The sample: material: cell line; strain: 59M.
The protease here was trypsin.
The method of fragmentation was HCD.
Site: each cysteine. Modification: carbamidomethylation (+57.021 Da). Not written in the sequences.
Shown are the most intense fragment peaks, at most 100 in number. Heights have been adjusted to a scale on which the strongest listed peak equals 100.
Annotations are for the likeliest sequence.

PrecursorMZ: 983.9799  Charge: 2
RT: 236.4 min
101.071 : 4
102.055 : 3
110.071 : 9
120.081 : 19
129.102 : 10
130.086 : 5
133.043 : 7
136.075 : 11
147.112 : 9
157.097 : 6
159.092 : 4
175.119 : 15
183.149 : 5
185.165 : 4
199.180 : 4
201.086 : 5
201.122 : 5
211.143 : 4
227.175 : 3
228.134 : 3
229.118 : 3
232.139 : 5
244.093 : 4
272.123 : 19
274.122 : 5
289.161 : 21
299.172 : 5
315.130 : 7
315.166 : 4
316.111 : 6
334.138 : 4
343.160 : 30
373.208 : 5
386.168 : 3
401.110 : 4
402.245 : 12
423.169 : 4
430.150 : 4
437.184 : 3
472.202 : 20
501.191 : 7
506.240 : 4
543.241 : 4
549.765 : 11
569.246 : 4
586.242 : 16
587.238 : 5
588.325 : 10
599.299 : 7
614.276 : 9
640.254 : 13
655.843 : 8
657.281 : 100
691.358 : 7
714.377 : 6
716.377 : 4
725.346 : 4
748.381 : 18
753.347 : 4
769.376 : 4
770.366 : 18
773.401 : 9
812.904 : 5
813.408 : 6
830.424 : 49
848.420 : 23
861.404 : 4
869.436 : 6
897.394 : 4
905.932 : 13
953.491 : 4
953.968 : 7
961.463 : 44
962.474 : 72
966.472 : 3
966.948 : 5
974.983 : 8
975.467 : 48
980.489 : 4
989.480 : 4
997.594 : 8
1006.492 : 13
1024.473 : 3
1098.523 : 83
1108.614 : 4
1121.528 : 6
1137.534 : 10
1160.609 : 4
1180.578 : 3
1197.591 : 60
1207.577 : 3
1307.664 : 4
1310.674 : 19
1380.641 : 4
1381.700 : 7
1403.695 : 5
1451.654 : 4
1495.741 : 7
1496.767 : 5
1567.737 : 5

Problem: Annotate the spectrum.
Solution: 101.071 is imm Q; 102.055 is imm E; 110.071 is imm H; 129.102 is a1; 157.097 is b1; 159.092 is imm W; 175.119 is y1; 201.086 is AE internal; 228.134 is LGG internal; 232.139 is y2; 244.093 is EN internal; 272.123 is b2; 289.161 is y3; 299.172 is NAI internal; 315.130 is AEN internal; 315.166 is a3; 316.111 is DAE internal; 343.160 is b3; 386.168 is AENA internal; 402.245 is y4; 472.202 is b4; 549.765 is y10^2; 586.242 is b5; 588.325 is y5; 599.299 is y11^2; 640.254 is b6-NH3; 655.843 is y12^2; 657.281 is b6; 691.358 is y13^2; 716.377 is y6; 748.381 is y14^2; 770.366 is b7; 773.401 is y7; 812.904 is y15^2; 813.408 is y15^2 iso1; 830.424 is y8; 848.420 is y16^2; 869.436 is b8; 905.932 is y17^2; 961.463 is y9; 975.467 is precursor-NH3^2; 1006.492 is b9; 1098.523 is y10; 1137.534 is b10; 1197.591 is y11; 1310.674 is y12; 1381.700 is y13; 1495.741 is y14

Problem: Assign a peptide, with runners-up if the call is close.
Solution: {"[+43.0058]-LDAENAIVHMGGQWLGGR": "very strong"}

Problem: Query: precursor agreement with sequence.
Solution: By calculation the m/z is 983.9812, which means an error of -1.4 ppm.